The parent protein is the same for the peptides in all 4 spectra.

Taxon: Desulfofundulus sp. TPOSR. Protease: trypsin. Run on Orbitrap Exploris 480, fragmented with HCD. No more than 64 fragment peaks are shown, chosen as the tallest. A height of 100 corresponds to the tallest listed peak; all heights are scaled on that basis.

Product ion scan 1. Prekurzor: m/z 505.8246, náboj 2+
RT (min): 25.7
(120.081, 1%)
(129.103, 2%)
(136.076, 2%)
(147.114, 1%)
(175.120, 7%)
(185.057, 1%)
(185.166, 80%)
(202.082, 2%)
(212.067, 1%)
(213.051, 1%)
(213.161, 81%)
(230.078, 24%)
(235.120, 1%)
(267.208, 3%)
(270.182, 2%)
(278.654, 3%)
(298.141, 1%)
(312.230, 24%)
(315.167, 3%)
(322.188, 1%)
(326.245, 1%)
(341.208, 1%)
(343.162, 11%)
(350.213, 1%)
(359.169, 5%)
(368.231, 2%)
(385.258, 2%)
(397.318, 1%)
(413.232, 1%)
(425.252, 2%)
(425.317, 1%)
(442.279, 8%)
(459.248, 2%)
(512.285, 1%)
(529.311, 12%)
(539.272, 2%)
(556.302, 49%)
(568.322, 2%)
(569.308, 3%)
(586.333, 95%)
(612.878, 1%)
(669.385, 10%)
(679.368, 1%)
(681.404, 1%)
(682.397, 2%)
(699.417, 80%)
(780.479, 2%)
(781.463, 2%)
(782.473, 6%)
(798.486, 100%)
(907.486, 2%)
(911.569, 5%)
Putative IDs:
1. VIVLGSGPIR | 99%
Peaks accounted for:
(120.081, 1%) (?)
(129.103, 2%) (?)
(136.076, 2%) (?)
(147.114, 1%) (?)
(175.120, 7%) (y1+)
(185.057, 1%) (?)
(185.166, 80%) (a2+)
(202.082, 2%) (int GSG)
(212.067, 1%) (?)
(213.051, 1%) (?)
(213.161, 81%) (b2+)
(230.078, 24%) (?)
(235.120, 1%) (?)
(267.208, 3%) (?)
(270.182, 2%) (int VLG)
(278.654, 3%) (?)
(298.141, 1%) (?)
(312.230, 24%) (b3+)
(315.167, 3%) (int LGSG)
(322.188, 1%) (?)
(326.245, 1%) (int IVL)
(341.208, 1%) (y7-H2O++)
(343.162, 11%) (?)
(350.213, 1%) (y7++)
(359.169, 5%) (?)
(368.231, 2%) (y3-NH3+)
(385.258, 2%) (y3+)
(397.318, 1%) (a4+)
(413.232, 1%) (?)
(425.252, 2%) (y4-NH3+)
(425.317, 1%) (b4+)
(442.279, 8%) (y4+)
(459.248, 2%) (?)
(512.285, 1%) (y5-NH3+)
(529.311, 12%) (y5+)
(539.272, 2%) (?)
(556.302, 49%) (?)
(568.322, 2%) (y6-H2O+)
(569.308, 3%) (y6-NH3+)
(586.333, 95%) (y6+)
(612.878, 1%) (?)
(669.385, 10%) (?)
(679.368, 1%) (?)
(681.404, 1%) (y7-H2O+)
(682.397, 2%) (y7-NH3+)
(699.417, 80%) (y7+)
(780.479, 2%) (y8-H2O+)
(781.463, 2%) (y8-NH3+)
(782.473, 6%) (?)
(798.486, 100%) (y8+)
(907.486, 2%) (?)
(911.569, 5%) (y9+)

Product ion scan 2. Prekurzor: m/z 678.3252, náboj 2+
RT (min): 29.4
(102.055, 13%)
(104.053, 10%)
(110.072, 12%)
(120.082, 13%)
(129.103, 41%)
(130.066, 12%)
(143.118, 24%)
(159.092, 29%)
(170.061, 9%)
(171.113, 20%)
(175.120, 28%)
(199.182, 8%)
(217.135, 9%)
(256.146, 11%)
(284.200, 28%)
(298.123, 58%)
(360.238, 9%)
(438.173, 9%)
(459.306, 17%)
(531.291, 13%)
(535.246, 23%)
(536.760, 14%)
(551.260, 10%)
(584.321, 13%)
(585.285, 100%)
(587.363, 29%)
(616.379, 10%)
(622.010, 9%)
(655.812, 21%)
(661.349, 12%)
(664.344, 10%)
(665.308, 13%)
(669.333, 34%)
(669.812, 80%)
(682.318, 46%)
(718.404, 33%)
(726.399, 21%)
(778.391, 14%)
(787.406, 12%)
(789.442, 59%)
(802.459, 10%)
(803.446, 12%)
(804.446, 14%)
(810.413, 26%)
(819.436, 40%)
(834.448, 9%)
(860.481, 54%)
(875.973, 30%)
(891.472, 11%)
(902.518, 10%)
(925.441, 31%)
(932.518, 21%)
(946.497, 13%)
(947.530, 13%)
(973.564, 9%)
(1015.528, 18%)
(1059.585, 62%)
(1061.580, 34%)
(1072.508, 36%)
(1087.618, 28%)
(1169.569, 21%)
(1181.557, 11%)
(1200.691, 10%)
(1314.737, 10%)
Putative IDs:
1. WPFDKFSSADR | 99%
Peaks accounted for:
(102.055, 13%) (?)
(104.053, 10%) (?)
(110.072, 12%) (?)
(120.082, 13%) (immonium F)
(129.103, 41%) (?)
(130.066, 12%) (?)
(143.118, 24%) (?)
(159.092, 29%) (immonium W)
(170.061, 9%) (?)
(171.113, 20%) (?)
(175.120, 28%) (y1+)
(199.182, 8%) (?)
(217.135, 9%) (?)
(256.146, 11%) (a2+)
(284.200, 28%) (?)
(298.123, 58%) (?)
(360.238, 9%) (?)
(438.173, 9%) (?)
(459.306, 17%) (?)
(531.291, 13%) (?)
(535.246, 23%) (y5+)
(536.760, 14%) (y9++)
(551.260, 10%) (?)
(584.321, 13%) (?)
(585.285, 100%) (y10++)
(587.363, 29%) (?)
(616.379, 10%) (?)
(622.010, 9%) (?)
(655.812, 21%) (?)
(661.349, 12%) (?)
(664.344, 10%) (?)
(665.308, 13%) (?)
(669.333, 34%) (?)
(669.812, 80%) (parent-NH3++)
(682.318, 46%) (y6+)
(718.404, 33%) (?)
(726.399, 21%) (?)
(778.391, 14%) (?)
(787.406, 12%) (?)
(789.442, 59%) (?)
(802.459, 10%) (?)
(803.446, 12%) (?)
(804.446, 14%) (?)
(810.413, 26%) (y7+)
(819.436, 40%) (?)
(834.448, 9%) (?)
(860.481, 54%) (?)
(875.973, 30%) (?)
(891.472, 11%) (?)
(902.518, 10%) (?)
(925.441, 31%) (y8+)
(932.518, 21%) (?)
(946.497, 13%) (?)
(947.530, 13%) (?)
(973.564, 9%) (?)
(1015.528, 18%) (?)
(1059.585, 62%) (?)
(1061.580, 34%) (?)
(1072.508, 36%) (y9+)
(1087.618, 28%) (?)
(1169.569, 21%) (y10+)
(1181.557, 11%) (?)
(1200.691, 10%) (?)
(1314.737, 10%) (?)

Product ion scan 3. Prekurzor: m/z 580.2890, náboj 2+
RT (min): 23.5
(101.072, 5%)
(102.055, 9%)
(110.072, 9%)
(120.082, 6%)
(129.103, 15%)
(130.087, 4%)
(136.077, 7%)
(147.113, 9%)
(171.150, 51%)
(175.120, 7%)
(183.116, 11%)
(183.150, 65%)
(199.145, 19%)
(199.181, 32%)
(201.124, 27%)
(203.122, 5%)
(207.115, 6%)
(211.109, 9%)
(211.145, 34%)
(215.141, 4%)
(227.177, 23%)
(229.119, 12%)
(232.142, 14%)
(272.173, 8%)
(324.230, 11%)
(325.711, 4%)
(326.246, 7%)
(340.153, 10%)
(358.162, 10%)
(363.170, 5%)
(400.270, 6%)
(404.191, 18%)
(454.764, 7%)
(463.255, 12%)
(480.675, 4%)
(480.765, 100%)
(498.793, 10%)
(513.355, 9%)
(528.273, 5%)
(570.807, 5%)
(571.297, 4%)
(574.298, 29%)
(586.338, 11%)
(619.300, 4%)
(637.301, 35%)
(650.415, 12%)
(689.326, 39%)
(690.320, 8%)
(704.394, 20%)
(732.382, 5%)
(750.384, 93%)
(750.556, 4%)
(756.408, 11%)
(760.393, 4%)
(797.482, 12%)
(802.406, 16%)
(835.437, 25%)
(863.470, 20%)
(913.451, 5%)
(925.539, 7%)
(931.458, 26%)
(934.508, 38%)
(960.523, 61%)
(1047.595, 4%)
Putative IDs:
1. EVEIDGIGDGR | 99%
Peaks accounted for:
(101.072, 5%) (?)
(102.055, 9%) (a1+)
(110.072, 9%) (?)
(120.082, 6%) (?)
(129.103, 15%) (?)
(130.087, 4%) (?)
(136.077, 7%) (?)
(147.113, 9%) (?)
(171.150, 51%) (?)
(175.120, 7%) (y1+)
(183.116, 11%) (?)
(183.150, 65%) (?)
(199.145, 19%) (?)
(199.181, 32%) (?)
(201.124, 27%) (a2+)
(203.122, 5%) (?)
(207.115, 6%) (?)
(211.109, 9%) (b2-H2O+)
(211.145, 34%) (?)
(215.141, 4%) (?)
(227.177, 23%) (?)
(229.119, 12%) (b2+)
(232.142, 14%) (y2+)
(272.173, 8%) (?)
(324.230, 11%) (?)
(325.711, 4%) (?)
(326.246, 7%) (?)
(340.153, 10%) (b3-H2O+)
(358.162, 10%) (b3+)
(363.170, 5%) (?)
(400.270, 6%) (?)
(404.191, 18%) (y4+)
(454.764, 7%) (?)
(463.255, 12%) (?)
(480.675, 4%) (?)
(480.765, 100%) (?)
(498.793, 10%) (?)
(513.355, 9%) (?)
(528.273, 5%) (?)
(570.807, 5%) (?)
(571.297, 4%) (?)
(574.298, 29%) (y6+)
(586.338, 11%) (?)
(619.300, 4%) (?)
(637.301, 35%) (?)
(650.415, 12%) (?)
(689.326, 39%) (y7+)
(690.320, 8%) (?)
(704.394, 20%) (?)
(732.382, 5%) (?)
(750.384, 93%) (?)
(750.556, 4%) (?)
(756.408, 11%) (?)
(760.393, 4%) (?)
(797.482, 12%) (?)
(802.406, 16%) (y8+)
(835.437, 25%) (?)
(863.470, 20%) (?)
(913.451, 5%) (y9-H2O+)
(925.539, 7%) (?)
(931.458, 26%) (y9+)
(934.508, 38%) (?)
(960.523, 61%) (?)
(1047.595, 4%) (?)
Likely also present: IIVMGSTQAIK, charge 2, m/z 580.84; its peaks: 147.113 (y1+), 227.177 (b2+), 326.246 (b3+), 704.394 (y7+), 835.437 (y8+), 934.508 (y9+), 1047.595 (y10+)

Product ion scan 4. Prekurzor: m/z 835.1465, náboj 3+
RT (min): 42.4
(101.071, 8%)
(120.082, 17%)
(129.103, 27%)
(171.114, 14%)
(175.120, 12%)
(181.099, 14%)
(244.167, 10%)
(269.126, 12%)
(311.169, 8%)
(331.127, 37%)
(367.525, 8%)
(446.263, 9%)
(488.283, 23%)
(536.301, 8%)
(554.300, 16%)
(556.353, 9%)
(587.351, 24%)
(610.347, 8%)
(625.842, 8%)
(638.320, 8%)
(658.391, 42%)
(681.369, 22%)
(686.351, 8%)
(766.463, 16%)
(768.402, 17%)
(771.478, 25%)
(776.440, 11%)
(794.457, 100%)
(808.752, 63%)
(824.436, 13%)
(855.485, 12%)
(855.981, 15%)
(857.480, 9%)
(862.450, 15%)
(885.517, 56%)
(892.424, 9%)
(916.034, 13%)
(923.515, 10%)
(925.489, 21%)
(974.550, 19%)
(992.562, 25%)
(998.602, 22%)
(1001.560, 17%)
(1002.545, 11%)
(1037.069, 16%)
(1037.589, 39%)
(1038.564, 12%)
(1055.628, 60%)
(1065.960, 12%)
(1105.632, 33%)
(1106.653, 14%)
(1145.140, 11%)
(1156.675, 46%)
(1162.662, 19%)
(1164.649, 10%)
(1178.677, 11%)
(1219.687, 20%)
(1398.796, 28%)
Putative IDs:
1. ERPQGLLPTLGGQTGLNLAVELAR | 99%
Peaks accounted for:
(101.071, 8%) (immonium Q)
(120.082, 17%) (?)
(129.103, 27%) (?)
(171.114, 14%) (int GL)
(175.120, 12%) (y1+)
(181.099, 14%) (?)
(244.167, 10%) (?)
(269.126, 12%) (b2-NH3+)
(311.169, 8%) (?)
(331.127, 37%) (?)
(367.525, 8%) (?)
(446.263, 9%) (b8++)
(488.283, 23%) (y4+)
(536.301, 8%) (?)
(554.300, 16%) (int PTLGGQ)
(556.353, 9%) (?)
(587.351, 24%) (y5+)
(610.347, 8%) (b12++)
(625.842, 8%) (?)
(638.320, 8%) (?)
(658.391, 42%) (y6+)
(681.369, 22%) (b6+)
(686.351, 8%) (?)
(766.463, 16%) (a7+)
(768.402, 17%) (?)
(771.478, 25%) (y7+)
(776.440, 11%) (b7-H2O+)
(794.457, 100%) (b7+)
(808.752, 63%) (?)
(824.436, 13%) (?)
(855.485, 12%) (y17++)
(855.981, 15%) (y17++ isotope)
(857.480, 9%) (?)
(862.450, 15%) (?)
(885.517, 56%) (y8+)
(892.424, 9%) (?)
(916.034, 13%) (?)
(923.515, 10%) (b18++)
(925.489, 21%) (?)
(974.550, 19%) (b9-H2O+)
(992.562, 25%) (b9+)
(998.602, 22%) (y9+)
(1001.560, 17%) (?)
(1002.545, 11%) (?)
(1037.069, 16%) (?)
(1037.589, 39%) (?)
(1038.564, 12%) (?)
(1055.628, 60%) (y10+)
(1065.960, 12%) (?)
(1105.632, 33%) (b10+)
(1106.653, 14%) (?)
(1145.140, 11%) (?)
(1156.675, 46%) (y11+)
(1162.662, 19%) (b11+)
(1164.649, 10%) (?)
(1178.677, 11%) (y23-H2O++)
(1219.687, 20%) (b12+)
(1398.796, 28%) (y14+)

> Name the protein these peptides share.
Carbamoyl phosphate synthase large chain (carB, A0A1M6J1Q2, Desulfofundulus thermosubterraneus).

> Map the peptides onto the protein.
ERPQGLLPTLGGQTGLNLAVELAR (81-104), WPFDKFSSADR (360-370), VIVLGSGPIR (556-565), EVEIDGIGDGR (754-764).

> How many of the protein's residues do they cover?
5% (56 of 1082 residues).